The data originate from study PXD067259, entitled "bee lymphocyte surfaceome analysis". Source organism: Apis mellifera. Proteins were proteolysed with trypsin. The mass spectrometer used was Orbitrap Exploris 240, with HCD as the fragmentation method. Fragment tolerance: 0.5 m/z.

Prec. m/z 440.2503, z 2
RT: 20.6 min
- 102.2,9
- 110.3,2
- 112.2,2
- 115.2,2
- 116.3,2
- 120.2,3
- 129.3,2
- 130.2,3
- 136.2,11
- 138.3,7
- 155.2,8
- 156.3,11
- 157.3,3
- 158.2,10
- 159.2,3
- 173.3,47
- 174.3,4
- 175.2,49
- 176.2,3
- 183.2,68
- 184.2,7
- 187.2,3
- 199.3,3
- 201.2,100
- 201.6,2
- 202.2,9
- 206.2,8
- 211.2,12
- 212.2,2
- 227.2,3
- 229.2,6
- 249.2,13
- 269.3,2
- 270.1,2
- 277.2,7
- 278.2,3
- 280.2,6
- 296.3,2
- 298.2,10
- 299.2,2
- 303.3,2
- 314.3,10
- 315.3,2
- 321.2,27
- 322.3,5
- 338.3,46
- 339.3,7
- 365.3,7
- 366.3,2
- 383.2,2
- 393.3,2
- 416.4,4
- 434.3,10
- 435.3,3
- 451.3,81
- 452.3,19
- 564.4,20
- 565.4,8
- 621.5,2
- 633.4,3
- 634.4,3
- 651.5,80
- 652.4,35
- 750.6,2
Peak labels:
* 102.2 = a1
* 136.2 = immonium Y
* 158.2 = y1-NH3
* 175.2 = y1
* 201.2 = a2
* 211.2 = b2-H2O
* 229.2 = b2
* 298.2 = b3-H2O
* 321.2 = y2-NH3
* 338.3 = y2
* 434.3 = y3-NH3
* 435.3 = y3-NH3 13C
* 451.3 = y3
* 452.3 = y3 13C
* 564.4 = y4
* 565.4 = y4 13C
* 633.4 = y5-H2O
* 634.4 = y5-NH3
* 651.5 = y5
* 652.4 = y5 13C
* 750.6 = y6
Leading candidate: EVSLLYR
Posterior probability: 99%
Modifications: none
Elemental formula: C40H66N10O12
Monoisotopic mass: 878.4862 Da
Explained intensity: 65%
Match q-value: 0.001
Species: Apis mellifera